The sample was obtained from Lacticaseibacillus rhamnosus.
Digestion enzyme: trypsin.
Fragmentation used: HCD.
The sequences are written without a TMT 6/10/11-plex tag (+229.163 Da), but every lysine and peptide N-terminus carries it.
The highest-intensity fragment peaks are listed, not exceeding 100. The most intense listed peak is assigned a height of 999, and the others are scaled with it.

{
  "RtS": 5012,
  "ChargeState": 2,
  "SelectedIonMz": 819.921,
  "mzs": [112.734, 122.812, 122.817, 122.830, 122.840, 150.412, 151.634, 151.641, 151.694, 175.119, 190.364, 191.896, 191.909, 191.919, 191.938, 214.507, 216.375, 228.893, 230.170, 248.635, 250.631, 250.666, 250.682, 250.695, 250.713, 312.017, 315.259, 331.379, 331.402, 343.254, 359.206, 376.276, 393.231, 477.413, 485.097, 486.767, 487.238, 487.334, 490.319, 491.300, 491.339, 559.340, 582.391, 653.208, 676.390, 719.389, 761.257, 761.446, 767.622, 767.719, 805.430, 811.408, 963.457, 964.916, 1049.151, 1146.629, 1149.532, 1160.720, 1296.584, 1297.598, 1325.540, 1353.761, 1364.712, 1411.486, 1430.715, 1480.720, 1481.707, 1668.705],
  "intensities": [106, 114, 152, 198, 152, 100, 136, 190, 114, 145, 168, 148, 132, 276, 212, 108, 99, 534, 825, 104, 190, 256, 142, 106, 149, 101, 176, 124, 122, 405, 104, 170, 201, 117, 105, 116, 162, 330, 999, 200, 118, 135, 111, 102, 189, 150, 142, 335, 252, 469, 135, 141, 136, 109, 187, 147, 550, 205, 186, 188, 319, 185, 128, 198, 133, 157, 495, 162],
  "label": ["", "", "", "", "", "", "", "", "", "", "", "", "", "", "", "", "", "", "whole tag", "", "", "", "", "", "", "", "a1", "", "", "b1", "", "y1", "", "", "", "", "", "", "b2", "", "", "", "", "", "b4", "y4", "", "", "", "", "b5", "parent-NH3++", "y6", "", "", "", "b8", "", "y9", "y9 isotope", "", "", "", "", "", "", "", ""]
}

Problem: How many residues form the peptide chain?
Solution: Its length is 10 residues.

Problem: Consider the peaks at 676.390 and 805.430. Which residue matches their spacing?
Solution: Delta = 129.040; match: glutamate (E) (residue mass 129.043).

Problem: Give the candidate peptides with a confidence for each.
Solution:
- IFADEDNDNK - 99%

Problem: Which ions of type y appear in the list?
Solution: y1, y4, y6 and y9.

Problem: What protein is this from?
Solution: Large ribosomal subunit protein uL23 (rplW, J7MDS4), residues 91 to 100.

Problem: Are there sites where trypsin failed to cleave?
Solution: No missed cleavages.